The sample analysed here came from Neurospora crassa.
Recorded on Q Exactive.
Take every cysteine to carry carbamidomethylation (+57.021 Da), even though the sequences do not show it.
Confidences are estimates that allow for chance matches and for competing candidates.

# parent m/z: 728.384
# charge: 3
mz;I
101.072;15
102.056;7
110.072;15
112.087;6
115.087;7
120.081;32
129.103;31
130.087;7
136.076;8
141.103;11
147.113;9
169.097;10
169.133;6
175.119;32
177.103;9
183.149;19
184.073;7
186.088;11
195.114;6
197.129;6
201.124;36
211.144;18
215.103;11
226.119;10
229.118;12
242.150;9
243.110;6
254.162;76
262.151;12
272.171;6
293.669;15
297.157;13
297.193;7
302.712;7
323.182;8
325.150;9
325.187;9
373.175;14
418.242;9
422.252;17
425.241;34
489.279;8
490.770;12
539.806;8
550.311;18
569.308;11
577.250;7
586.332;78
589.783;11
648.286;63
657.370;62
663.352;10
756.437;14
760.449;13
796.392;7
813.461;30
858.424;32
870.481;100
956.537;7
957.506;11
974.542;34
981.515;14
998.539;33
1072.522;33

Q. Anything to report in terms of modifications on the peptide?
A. Affirmative: phosphorylation on S3.

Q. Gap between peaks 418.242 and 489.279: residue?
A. Peak-to-peak difference 71.037; matches alanine (A), residue mass 71.037.

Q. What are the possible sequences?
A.
* RPS[Phospho]VGAPLVDIQGGVAPAGVSR, 99%

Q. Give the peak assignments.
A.
imm(Q)	101.072
imm(R-NH3)	112.087
int(AP-CO)	141.103
int(AP)	169.097
y1	175.119
int(PL-CO)	183.149
int(QG)	186.088
int(DI-CO)	201.124
int(PL)	211.144
int(VD)	215.103
int(GAP)	226.119
int(DI)	229.118
int(IQ)	242.150
int(QGG)	243.110
b2	254.162
y2	262.151
y6++	293.669
int(APAG)	297.157
b3-H3PO4	323.182
int(VGAP)	325.187
b7++	373.175
y4	418.242
b4-H3PO4	422.252
int(PLVD)	425.241
y5	489.279
y11-H2O++	490.770
b6-H3PO4	550.311
y6-NH3	569.308
b5	577.250
y6	586.332
b6	648.286
y7	657.370
y8	756.437
b8-H3PO4	760.449
y9	813.461
b8	858.424
y10	870.481
b10-H3PO4	974.542
y11-NH3	981.515
y11	998.539
b10	1072.522